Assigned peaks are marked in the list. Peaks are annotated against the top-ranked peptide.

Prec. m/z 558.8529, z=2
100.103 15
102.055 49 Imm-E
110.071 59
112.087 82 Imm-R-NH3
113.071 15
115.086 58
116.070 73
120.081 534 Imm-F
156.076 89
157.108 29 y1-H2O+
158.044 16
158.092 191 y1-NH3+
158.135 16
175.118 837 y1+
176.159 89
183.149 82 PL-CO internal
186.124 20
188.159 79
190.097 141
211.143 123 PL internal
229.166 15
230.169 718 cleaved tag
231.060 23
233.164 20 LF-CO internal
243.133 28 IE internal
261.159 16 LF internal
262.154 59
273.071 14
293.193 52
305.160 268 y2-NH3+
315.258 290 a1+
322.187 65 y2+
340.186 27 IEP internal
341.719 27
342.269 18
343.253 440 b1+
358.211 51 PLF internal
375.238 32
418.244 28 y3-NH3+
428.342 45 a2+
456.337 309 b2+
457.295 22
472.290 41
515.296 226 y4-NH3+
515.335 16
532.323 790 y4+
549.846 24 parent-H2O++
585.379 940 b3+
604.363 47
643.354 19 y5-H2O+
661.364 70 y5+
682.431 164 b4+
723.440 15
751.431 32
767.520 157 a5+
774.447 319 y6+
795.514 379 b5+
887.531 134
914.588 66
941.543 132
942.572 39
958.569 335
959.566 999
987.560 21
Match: [TMT6plex]-IIEPLFR [99%]
Calculated mass: 1115.6906 Da
Error: +0.6 ppm
Backbone bonds with an ion: 6 of 6
Source protein: Serine/threonine protein phosphatase 2A regulatory subunit (NEMVEDRAFT_v1g220177, A7SZY8)
Location: 312-318
Taxon: Nematostella vectensis
Residues whose order the peaks leave open: none

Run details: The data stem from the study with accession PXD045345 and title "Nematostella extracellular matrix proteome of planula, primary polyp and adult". The sample under study is from Nematostella vectensis. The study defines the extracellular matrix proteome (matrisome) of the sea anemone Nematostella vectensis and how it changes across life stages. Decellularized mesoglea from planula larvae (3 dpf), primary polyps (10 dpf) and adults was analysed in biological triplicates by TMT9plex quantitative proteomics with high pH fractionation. The protease here was trypsin. Acquisition was done on Q Exactive.